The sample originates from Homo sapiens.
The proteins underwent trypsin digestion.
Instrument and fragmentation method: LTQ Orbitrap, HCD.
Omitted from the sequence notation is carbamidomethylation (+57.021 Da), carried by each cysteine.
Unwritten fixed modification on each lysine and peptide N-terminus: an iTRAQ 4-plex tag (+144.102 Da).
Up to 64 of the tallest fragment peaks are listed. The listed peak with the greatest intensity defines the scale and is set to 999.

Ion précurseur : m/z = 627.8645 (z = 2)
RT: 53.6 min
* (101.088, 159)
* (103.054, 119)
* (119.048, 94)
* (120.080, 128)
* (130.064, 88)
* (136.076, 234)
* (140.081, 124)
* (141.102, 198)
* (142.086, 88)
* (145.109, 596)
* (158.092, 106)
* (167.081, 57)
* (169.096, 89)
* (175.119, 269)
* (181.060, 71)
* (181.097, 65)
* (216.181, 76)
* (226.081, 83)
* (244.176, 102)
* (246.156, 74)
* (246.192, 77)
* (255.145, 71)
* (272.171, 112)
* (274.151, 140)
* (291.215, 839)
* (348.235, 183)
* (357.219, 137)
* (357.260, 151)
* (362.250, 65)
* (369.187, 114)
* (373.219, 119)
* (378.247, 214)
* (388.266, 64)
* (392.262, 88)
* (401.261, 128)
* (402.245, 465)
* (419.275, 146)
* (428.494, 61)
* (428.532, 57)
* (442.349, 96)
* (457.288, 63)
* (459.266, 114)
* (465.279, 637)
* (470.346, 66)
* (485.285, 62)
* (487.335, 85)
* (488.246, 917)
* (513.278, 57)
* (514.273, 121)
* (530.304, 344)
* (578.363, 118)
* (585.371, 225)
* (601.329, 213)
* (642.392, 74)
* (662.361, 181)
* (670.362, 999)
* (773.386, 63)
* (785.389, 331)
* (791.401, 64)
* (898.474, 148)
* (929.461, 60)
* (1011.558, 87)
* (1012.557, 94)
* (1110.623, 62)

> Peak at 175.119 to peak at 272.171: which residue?
Delta = 97.052; match: proline (P) (residue mass 97.053).

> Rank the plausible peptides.
VLLDGVQNPR
Reliability: almost certain
Alternatives: none

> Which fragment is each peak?
y6 at 670.362, intact tag at 145.109, y7 at 785.389, y1 at 175.119, b4 at 585.371, b2 at 357.260, y8 at 898.474, y4 at 514.273, y3-NH3 at 369.187, y2 at 272.171, y1-NH3 at 158.092, b1 at 244.176, a3 at 442.349, y9 isotope at 1012.557, y9 at 1011.558, a1 at 216.181, b5 at 642.392, y2-NH3 at 255.145, b3 at 470.346

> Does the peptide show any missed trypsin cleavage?
None present.

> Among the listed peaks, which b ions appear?
b1, b2, b3, b4 and b5.

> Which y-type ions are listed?
y1, y2, y4, y6, y7, y8 and y9.